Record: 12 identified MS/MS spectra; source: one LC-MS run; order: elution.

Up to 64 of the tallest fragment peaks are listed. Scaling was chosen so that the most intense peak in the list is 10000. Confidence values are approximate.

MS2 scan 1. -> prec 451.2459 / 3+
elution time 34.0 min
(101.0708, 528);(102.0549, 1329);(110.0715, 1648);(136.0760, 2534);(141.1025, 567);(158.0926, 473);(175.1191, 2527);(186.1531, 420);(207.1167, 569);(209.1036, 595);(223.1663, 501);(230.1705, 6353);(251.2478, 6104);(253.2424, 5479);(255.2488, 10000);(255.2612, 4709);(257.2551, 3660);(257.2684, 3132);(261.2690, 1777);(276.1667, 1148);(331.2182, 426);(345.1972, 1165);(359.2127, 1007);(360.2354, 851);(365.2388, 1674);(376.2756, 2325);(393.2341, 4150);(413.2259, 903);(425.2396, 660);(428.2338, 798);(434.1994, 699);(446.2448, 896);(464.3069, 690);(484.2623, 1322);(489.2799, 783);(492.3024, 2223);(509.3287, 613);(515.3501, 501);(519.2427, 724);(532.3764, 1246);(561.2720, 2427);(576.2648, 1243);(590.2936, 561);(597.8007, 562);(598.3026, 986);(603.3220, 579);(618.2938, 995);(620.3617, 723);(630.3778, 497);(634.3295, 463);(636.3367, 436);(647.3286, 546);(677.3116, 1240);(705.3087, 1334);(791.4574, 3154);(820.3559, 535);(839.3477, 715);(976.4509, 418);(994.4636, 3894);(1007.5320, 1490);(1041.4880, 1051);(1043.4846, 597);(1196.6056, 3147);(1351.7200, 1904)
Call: [+229.1629]-DTDGSDRK[+229.1629] (99%)
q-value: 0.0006 | Stretches of unproven order: S5-D6
Peak identities: 230.1705: whole tag; 345.1972: b1; 376.2756: y1; 428.2338: b2-H2O; 446.2448: b2; 515.3501: y2-NH3; 532.3764: y2; 561.2720: b3; 618.2938: b4; 630.3778: y3-NH3; 791.4574: y5; 820.3559: b6; 976.4509: b7; 1007.5320: y7; 1351.7200: prec

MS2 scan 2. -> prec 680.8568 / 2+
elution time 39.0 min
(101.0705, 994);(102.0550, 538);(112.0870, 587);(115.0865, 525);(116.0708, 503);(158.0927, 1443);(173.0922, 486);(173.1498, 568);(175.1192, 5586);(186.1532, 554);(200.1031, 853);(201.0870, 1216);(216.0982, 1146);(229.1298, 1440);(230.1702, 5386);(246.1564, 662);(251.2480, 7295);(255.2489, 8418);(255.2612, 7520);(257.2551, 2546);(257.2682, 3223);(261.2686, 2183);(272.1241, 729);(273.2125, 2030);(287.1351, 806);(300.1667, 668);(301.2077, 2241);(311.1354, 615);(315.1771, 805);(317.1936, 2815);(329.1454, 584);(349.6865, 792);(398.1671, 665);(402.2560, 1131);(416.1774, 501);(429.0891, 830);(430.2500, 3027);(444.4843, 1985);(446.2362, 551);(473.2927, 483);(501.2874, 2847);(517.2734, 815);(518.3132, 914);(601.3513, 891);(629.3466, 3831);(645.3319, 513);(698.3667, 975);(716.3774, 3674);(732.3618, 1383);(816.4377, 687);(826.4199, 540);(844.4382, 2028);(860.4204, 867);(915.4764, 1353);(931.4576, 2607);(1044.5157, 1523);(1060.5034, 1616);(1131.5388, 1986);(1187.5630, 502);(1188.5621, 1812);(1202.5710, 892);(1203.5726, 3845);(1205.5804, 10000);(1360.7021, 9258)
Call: [+229.1629]-AEAQSQAEAAR (99%)
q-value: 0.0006 | Source protein: Major vault protein (A0A3Q2D114) | Taxon: Cyprinodon variegatus | Stretches of unproven order: none
Peak identities: 101.0705: imm Q; 102.0550: imm E; 112.0870: imm R-NH3; 158.0927: y1-NH3; 175.1192: y1; 229.1298: y2-NH3; 230.1702: whole tag; 246.1564: y2; 272.1241: internal AEA; 273.2125: a1; 287.1351: internal AQS; 300.1667: y3-NH3; 301.2077: b1; 311.1354: internal EAQ-H2O; 317.1936: y3; 329.1454: internal EAQ; 402.2560: a2; 416.1774: internal EAQS; 430.2500: b2; 446.2362: y4; 473.2927: a3; 501.2874: b3; 517.2734: y5; 601.3513: a4; 629.3466: b4; 645.3319: y6; 698.3667: b5-H2O; 716.3774: b5; 732.3618: y7; 816.4377: a6; 826.4199: b6-H2O; 844.4382: b6; 860.4204: y8; 915.4764: b7; 931.4576: y9; 1044.5157: b8; 1060.5034: y10; 1360.7021: prec

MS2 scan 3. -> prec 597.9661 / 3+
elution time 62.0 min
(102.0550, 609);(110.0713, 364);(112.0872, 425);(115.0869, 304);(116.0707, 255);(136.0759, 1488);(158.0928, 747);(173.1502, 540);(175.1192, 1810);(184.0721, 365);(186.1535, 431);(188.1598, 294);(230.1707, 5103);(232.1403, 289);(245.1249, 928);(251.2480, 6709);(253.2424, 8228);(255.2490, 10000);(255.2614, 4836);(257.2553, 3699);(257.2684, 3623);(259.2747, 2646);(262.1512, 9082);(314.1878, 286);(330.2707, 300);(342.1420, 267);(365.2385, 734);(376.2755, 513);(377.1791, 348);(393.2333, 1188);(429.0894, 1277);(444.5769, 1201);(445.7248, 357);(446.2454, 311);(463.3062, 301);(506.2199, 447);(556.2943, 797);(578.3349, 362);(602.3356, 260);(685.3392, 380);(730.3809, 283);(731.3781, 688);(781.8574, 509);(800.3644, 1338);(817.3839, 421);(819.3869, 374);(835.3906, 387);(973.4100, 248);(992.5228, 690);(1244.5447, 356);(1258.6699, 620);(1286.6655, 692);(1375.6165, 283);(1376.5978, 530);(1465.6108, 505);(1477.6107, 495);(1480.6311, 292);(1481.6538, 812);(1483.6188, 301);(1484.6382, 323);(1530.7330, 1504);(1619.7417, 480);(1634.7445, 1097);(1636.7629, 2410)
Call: [+229.1629]-YYEDK[+229.1629]EEDSR (99%)
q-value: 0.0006 | Source protein: Cytochrome c oxidase assembly factor 5 (A0A3Q2G155) | Taxon: Cyprinodon variegatus | Stretches of unproven order: K5-E6
Peak identities: 102.0550: imm E; 112.0872: imm R-NH3; 136.0759: imm Y; 158.0928: y1-NH3; 175.1192: y1; 230.1707: whole tag; 245.1249: y2-NH3; 262.1512: y2; 365.2385: a1; 377.1791: y3; 393.2333: b1; 506.2199: y4; 556.2943: b2; 602.3356: internal EDK[+229.1629]; 685.3392: b3; 731.3781: internal EDK[+229.1629]E; 800.3644: b4; 992.5228: y6; 1258.6699: a6; 1286.6655: b6; 1530.7330: b8

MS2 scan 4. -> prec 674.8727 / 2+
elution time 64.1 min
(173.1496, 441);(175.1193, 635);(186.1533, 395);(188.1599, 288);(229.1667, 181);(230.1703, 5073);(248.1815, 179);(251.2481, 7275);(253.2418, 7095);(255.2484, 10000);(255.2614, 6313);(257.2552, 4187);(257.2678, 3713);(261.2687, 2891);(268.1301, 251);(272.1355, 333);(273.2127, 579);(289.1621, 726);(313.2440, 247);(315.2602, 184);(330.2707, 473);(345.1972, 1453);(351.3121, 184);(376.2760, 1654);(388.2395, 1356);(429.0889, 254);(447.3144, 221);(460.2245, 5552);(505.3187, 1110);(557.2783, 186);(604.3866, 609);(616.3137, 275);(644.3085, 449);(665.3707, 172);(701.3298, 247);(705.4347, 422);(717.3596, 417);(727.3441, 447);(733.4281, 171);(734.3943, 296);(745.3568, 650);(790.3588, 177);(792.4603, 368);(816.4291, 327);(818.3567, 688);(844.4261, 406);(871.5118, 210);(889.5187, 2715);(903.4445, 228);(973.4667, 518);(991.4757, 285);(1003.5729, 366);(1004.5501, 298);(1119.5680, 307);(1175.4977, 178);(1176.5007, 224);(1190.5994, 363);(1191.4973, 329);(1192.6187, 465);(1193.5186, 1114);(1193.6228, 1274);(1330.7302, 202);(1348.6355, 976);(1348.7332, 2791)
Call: [+229.1629]-DDPSTVEK[+229.1629] (99%)
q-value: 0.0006 | Source protein: Cell division control protein 42 homolog (CDC42, A0A3Q2DQF1) | Taxon: Cyprinodon variegatus | Stretches of unproven order: none
Peak identities: 230.1703: whole tag; 345.1972: b1; 376.2760: y1; 460.2245: b2; 505.3187: y2; 557.2783: b3; 604.3866: y3; 616.3137: a4; 644.3085: b4; 705.4347: y4; 717.3596: a5; 727.3441: b5-H2O; 745.3568: b5; 792.4603: y5; 816.4291: a6; 844.4261: b6; 871.5118: y6-H2O; 889.5187: y6; 973.4667: b7; 1004.5501: y7; 1348.7332: prec

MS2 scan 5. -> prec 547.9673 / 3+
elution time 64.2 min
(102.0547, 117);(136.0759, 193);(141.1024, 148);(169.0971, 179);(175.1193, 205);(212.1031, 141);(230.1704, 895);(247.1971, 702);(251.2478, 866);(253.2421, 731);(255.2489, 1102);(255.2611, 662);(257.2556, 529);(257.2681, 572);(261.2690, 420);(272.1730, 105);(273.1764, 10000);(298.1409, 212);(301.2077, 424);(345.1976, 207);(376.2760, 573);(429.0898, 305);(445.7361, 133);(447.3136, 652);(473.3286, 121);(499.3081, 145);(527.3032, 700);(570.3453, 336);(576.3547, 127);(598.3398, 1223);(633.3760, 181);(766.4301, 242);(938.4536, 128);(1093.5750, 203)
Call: [+229.1629]-APEAPAENGEAK[+229.1629] (99%)
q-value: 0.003 | Source protein: High mobility group nucleosome binding domain 1b (A0A3Q2DRI4) | Taxon: Cyprinodon variegatus | Stretches of unproven order: P2-E3, P5-A6, E7-N8
Peak identities: 102.0547: imm E; 230.1704: whole tag; 301.2077: b1; 376.2760: y1; 447.3136: y2; 499.3081: a3; 527.3032: b3; 570.3453: a4; 576.3547: y3; 598.3398: b4; 633.3760: y4; 766.4301: b6

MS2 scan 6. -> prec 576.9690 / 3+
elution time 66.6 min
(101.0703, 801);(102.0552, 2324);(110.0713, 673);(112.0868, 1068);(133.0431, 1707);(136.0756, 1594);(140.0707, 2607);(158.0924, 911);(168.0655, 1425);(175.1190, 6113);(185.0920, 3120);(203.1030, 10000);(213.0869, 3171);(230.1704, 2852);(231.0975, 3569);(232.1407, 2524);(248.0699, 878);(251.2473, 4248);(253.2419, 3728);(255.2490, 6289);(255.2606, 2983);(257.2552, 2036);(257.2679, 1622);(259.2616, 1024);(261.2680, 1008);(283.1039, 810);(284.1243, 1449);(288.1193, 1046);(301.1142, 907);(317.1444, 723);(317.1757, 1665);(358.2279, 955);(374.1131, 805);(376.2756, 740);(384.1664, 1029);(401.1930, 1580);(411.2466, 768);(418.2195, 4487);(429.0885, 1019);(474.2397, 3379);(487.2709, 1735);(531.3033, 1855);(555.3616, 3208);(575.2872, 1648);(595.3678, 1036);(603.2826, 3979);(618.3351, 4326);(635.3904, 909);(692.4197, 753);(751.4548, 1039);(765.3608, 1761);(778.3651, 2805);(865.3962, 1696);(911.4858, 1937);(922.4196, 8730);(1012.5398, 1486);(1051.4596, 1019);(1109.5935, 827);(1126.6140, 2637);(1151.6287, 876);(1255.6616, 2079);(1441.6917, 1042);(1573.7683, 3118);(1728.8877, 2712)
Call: [+229.1629]-EDEPTC[+57.0215]GRPLGIR (90%)
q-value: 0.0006 | Stretches of unproven order: E1-D2, P4-R8, P9-G11
Peak identities: 102.0552: imm E; 112.0868: imm R-NH3; 133.0431: imm C(cam); 158.0924: y1-NH3; 175.1190: y1; 230.1704: whole tag; 474.2397: b2; 555.3616: y5; 575.2872: a3; 603.2826: b3; 751.4548: y7-NH3; 911.4858: y8-NH3; 1012.5398: y9-NH3; 1109.5935: y10-NH3; 1126.6140: y10; 1255.6616: y11; 1441.6917: b11; 1728.8877: prec

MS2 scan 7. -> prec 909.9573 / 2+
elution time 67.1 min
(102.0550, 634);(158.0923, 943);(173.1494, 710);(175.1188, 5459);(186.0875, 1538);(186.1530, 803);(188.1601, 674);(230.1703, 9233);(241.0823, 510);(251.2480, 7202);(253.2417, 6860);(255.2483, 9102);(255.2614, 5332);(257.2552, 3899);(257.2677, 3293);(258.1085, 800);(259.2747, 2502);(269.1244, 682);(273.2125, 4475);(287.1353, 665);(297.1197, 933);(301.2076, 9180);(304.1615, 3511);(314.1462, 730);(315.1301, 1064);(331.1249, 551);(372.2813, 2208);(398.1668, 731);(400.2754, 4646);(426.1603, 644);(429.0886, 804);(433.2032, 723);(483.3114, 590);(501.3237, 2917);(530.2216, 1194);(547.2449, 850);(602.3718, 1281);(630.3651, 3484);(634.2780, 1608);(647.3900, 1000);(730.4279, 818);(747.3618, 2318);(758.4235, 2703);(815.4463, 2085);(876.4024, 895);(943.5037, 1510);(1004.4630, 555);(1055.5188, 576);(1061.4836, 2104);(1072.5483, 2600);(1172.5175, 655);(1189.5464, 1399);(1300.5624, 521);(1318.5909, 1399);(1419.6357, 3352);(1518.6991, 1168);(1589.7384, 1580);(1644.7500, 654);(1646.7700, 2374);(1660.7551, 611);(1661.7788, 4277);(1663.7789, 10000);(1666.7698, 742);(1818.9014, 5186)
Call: [+229.1629]-AVTEQGQELSNEER (99%)
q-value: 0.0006 | Source protein: Tyrosine 3-monooxygenase/tryptophan 5-monooxygenase activation protein beta (A0A3Q2DUI8) | Taxon: Cyprinodon variegatus | Stretches of unproven order: none
Peak identities: 102.0550: imm E; 158.0923: y1-NH3; 175.1188: y1; 186.0875: internal QG; 230.1703: whole tag; 258.1085: internal EQ; 273.2125: a1; 287.1353: y2-NH3; 297.1197: internal EQG-H2O; 301.2076: b1; 304.1615: y2; 314.1462: internal QGQ; 315.1301: internal EQG; 331.1249: internal SNE; 372.2813: a2; 400.2754: b2; 433.2032: y3; 483.3114: b3-H2O; 501.3237: b3; 530.2216: y4-NH3; 547.2449: y4; 602.3718: a4; 630.3651: b4; 634.2780: y5; 730.4279: a5; 747.3618: y6; 758.4235: b5; 815.4463: b6; 876.4024: y7; 943.5037: b7; 1004.4630: y8; 1055.5188: b8-NH3; 1061.4836: y9; 1072.5483: b8; 1172.5175: y10-NH3; 1189.5464: y10; 1318.5909: y11; 1419.6357: y12; 1518.6991: y13; 1818.9014: prec

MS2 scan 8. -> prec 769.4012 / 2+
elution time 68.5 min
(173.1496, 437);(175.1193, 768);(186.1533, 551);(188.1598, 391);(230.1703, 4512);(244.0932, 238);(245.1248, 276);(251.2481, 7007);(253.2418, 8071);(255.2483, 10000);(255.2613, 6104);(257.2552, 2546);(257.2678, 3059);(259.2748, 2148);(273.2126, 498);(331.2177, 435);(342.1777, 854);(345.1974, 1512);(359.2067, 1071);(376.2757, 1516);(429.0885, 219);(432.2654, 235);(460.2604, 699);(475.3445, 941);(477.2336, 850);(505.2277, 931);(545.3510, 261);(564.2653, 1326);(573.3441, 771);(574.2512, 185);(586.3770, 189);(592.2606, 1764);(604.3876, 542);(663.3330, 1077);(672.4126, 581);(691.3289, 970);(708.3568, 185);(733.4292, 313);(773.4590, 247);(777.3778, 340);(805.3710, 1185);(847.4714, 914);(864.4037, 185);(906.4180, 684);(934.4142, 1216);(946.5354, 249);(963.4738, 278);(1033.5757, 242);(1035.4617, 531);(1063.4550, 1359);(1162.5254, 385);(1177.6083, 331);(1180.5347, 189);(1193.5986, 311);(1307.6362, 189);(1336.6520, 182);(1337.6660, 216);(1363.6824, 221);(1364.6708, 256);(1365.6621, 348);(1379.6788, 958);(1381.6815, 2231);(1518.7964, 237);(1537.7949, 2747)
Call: [+229.1629]-DC[+57.0215]SVNEEVK[+229.1629] (99%)
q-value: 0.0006 | Source protein: Zgc:162944 (A0A3Q2GQL0) | Taxon: Cyprinodon variegatus | Stretches of unproven order: none
Peak identities: 230.1703: whole tag; 345.1974: b1; 376.2757: y1; 475.3445: y2; 477.2336: a2; 505.2277: b2; 564.2653: a3; 574.2512: b3-H2O; 586.3770: y3-H2O; 592.2606: b3; 604.3876: y3; 663.3330: a4; 691.3289: b4; 733.4292: y4; 777.3778: a5; 805.3710: b5; 847.4714: y5; 906.4180: a6; 934.4142: b6; 946.5354: y6; 1033.5757: y7; 1035.4617: a7; 1063.4550: b7; 1162.5254: b8; 1193.5986: y8; 1537.7949: prec
Another precursor seems to contribute: [+229.1629]-ETIVTSTSEPSR, charge 2, m/z 768.41; its peaks: 175.1193: y1; 359.2067: y3; 460.2604: b2; 573.3441: b3; 672.4126: b4; 773.4590: b5; 864.4037: y8; 963.4738: y9; 1177.6083: b9

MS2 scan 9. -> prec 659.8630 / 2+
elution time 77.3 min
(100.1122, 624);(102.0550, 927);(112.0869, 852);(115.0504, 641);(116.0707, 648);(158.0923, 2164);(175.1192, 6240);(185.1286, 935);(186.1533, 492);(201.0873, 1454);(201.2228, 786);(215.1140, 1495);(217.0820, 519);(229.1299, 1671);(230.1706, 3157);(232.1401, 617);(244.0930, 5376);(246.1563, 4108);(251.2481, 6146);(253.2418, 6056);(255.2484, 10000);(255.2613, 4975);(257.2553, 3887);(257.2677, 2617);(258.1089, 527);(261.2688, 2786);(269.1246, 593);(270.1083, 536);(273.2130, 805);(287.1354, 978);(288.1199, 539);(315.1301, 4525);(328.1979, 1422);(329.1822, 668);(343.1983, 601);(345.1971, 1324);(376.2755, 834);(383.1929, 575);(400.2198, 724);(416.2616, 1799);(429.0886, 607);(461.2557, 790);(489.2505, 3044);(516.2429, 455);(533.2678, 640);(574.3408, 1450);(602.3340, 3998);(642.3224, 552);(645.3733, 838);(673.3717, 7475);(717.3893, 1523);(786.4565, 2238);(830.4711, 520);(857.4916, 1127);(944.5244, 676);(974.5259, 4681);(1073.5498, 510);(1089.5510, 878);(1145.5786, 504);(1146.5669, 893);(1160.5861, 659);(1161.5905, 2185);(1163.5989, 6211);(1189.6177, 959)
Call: [+229.1629]-DGSIAIASEAR (99%)
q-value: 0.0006 | Stretches of unproven order: G2-S3
Peak identities: 102.0550: imm E; 112.0869: imm R-NH3; 158.0923: y1-NH3; 175.1192: y1; 229.1299: y2-NH3; 230.1706: whole tag; 246.1563: y2; 270.1083: internal ASE-H2O; 288.1199: internal ASE; 329.1822: internal GSIA; 343.1983: internal AIAS; 345.1971: b1; 461.2557: a3; 489.2505: b3; 516.2429: y5-NH3; 533.2678: y5; 574.3408: a4; 602.3340: b4; 645.3733: a5; 673.3717: b5; 717.3893: y7; 786.4565: b6; 830.4711: y8; 857.4916: b7; 944.5244: b8; 974.5259: y10

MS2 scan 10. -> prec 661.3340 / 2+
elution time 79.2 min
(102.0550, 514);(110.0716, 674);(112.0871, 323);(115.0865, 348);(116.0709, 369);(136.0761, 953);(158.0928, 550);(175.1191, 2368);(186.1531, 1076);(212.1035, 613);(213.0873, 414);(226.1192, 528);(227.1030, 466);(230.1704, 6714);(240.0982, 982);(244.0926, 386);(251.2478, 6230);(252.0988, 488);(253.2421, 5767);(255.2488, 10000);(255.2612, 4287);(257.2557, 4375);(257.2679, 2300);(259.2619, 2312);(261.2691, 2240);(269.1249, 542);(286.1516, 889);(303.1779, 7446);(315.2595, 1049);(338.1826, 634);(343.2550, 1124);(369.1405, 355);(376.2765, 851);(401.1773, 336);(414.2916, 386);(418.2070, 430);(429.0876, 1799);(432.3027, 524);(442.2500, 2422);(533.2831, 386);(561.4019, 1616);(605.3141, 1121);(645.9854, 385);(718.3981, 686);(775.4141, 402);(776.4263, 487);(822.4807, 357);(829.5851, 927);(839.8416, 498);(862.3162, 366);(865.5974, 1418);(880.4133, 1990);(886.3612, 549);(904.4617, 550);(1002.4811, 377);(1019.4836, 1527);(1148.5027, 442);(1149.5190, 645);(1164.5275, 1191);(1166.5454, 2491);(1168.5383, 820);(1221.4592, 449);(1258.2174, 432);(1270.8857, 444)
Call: [+229.1629]-PDYLGEDQR (99%)
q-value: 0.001 | Stretches of unproven order: P1-D2
Peak identities: 102.0550: imm E; 112.0871: imm R-NH3; 136.0761: imm Y; 158.0928: y1-NH3; 175.1191: y1; 230.1704: whole tag; 286.1516: y2-NH3; 303.1779: y2; 401.1773: y3-NH3; 418.2070: y3; 442.2500: b2; 605.3141: b3; 718.3981: b4; 775.4141: b5; 880.4133: y7; 904.4617: b6; 1019.4836: b7

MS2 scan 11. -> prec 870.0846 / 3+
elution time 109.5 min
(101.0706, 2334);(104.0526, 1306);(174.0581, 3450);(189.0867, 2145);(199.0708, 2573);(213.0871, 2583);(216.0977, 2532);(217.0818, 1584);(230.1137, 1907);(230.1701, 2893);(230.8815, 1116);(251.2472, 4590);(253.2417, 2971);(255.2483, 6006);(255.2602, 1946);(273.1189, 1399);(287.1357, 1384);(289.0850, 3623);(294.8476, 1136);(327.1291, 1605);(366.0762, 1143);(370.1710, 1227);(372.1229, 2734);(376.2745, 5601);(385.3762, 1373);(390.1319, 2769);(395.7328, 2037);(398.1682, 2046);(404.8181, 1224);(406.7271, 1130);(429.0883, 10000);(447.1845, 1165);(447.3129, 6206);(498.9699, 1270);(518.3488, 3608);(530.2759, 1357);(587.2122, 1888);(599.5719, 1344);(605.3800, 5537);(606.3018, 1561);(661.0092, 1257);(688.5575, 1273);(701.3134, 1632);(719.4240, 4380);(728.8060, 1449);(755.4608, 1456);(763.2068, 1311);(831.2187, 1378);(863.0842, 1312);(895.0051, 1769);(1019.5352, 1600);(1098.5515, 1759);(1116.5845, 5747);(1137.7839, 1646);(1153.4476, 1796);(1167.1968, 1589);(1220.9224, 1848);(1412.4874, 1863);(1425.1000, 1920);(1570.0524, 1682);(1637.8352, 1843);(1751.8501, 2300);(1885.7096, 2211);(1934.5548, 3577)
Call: [+42.0106]-MDTQSSQISSSQGLPDGQNSAAK[+229.1629] (90%)
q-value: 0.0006 | Source protein: Reticulon (A0A3Q2D1H2) | Taxon: Cyprinodon variegatus | Stretches of unproven order: Q4-L14, D16-Q18
Peak identities: 101.0706: imm Q; 104.0526: imm M; 174.0581: b1; 230.1137: internal SAA; 230.1701: whole tag; 273.1189: internal SQG; 289.0850: b2; 372.1229: b3-H2O; 376.2745: y1; 390.1319: b3; 398.1682: internal PDGQ; 447.3129: y2; 518.3488: y3; 587.2122: b5-H2O; 605.3800: y4; 719.4240: y5; 1019.5352: y8; 1116.5845: y9

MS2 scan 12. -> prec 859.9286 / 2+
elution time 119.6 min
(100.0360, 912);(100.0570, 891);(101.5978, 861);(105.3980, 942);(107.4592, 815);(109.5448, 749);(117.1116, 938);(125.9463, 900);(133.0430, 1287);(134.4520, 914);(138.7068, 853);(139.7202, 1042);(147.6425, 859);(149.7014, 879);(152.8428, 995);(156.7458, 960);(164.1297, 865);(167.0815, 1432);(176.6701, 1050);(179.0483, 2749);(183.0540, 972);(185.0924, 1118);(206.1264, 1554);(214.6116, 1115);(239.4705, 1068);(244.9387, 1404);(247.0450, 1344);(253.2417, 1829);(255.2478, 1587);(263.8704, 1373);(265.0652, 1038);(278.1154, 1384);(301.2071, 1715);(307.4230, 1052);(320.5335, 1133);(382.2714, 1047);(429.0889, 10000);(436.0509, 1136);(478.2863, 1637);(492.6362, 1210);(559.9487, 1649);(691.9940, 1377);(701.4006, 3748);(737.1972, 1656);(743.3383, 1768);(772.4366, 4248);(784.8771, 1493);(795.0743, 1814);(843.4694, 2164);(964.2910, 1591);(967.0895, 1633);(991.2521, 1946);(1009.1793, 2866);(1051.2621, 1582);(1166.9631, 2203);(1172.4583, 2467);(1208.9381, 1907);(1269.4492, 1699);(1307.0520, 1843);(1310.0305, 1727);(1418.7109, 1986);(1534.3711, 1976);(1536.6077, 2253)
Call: [+229.1629]-ALTEGAAAVDEPSVC[+57.0215] (90%)
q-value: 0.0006 | Source protein: NADH-ubiquinone oxidoreductase 75 kDa subunit, mitochondrial (A0A3Q2FNI3) | Taxon: Cyprinodon variegatus | Stretches of unproven order: L2-G5, A8-S13
Peak identities: 133.0430: imm C(cam); 179.0483: y1; 278.1154: y2; 301.2071: b1; 701.4006: b5; 772.4366: b6; 843.4694: b7

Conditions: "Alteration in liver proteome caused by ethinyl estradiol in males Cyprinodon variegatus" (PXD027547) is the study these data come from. Organism(s): Cyprinodon variegatus. The sample: run type: fraction series; material: liver; sex: male; TMT mix: 5 ethinyl estradiol 100 ng/L pools and 5 solvent control (DMSO) pools; time: 7 days exposure. The digestion used trypsin. Measured on LTQ Orbitrap Elite.